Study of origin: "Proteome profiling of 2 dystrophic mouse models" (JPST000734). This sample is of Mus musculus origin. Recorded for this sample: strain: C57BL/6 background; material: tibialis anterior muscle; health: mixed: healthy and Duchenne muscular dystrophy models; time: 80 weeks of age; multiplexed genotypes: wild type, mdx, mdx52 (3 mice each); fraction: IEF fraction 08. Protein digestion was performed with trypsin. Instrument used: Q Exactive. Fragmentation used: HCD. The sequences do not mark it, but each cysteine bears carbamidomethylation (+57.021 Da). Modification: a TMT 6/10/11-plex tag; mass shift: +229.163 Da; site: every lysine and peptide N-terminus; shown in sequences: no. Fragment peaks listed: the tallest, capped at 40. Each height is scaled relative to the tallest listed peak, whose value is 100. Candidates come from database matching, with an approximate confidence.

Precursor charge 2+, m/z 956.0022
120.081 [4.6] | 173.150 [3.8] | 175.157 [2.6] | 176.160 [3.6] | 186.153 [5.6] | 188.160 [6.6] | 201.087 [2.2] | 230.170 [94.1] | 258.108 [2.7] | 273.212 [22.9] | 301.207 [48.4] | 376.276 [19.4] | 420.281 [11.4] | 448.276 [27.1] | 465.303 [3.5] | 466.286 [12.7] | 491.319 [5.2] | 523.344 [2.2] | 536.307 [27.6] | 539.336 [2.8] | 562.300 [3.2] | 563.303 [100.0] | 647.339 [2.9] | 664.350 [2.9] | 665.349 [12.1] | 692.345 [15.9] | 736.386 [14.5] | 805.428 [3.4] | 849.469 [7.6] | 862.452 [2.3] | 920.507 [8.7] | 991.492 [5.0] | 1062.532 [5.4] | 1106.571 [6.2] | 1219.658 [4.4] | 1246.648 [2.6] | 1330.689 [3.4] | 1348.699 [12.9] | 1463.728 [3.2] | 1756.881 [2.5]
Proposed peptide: AFN(+0.98)ELGEALAECK
Assignment confidence: confident
Also possible: -
Mods: deamidation on N3; Elemental formula: C78[13C]8H137N17[15N]2O27S; Share of listed intensity explained: 90%; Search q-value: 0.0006; Protein's organism: Mus musculus; Residues the ladder does not order: none
Identified fragments:
376.28 → y1
536.31 → y2
665.35 → y3
736.39 → y4
849.47 → y5
920.51 → y6
1106.57 → y8
1219.66 → y9
1348.70 → y10
1463.73 → y11
301.21 → b1
448.28 → b2
563.30 → b3
692.35 → b4
805.43 → b5
862.45 → b6
991.49 → b7
1062.53 → b8
1246.65 → b10
647.34 → y3-H2O
1330.69 → y10-H2O
273.21 → a1
420.28 → a2
664.35 → a4
201.09 → internal EA
258.11 → internal GEA
120.08 → immonium F
230.17 → intact tag